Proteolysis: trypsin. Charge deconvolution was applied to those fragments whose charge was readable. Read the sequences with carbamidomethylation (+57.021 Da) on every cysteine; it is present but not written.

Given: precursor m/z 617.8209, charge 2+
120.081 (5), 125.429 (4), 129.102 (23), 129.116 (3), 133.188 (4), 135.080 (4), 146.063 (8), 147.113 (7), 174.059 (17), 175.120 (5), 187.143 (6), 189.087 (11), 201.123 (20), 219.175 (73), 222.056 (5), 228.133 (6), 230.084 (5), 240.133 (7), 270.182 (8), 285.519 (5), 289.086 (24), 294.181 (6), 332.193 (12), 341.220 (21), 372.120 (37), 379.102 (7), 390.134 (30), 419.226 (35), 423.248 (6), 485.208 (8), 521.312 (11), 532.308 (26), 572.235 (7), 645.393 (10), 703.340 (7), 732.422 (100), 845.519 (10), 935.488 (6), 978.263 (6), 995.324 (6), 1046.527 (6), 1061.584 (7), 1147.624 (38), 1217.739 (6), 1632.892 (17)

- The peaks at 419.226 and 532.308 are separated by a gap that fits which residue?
  Gap: 113.082 | Match: leucine or isoleucine (L/I) | Residue mass: 113.084

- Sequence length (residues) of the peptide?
  11 residues long.

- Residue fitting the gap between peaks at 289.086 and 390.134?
  gap=101.048; residue=threonine (T); residue mass=101.048

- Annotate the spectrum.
  147.113: y1, 332.193: y3, 419.226: y4, 532.308: y5, 645.393: y6, 732.422: y7, 845.519: y8, 1061.584: y10, 174.059: b1, 289.086: b2, 390.134: b3, 703.340: b6, 129.102: y1-H2O, 201.123: y2-NH3, 372.120: b3-H2O, 485.208: b4-H2O, 572.235: b5-H2O, 146.063: a1

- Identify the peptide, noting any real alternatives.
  {"(+42.01)-MDTISIISNAK": 0.99}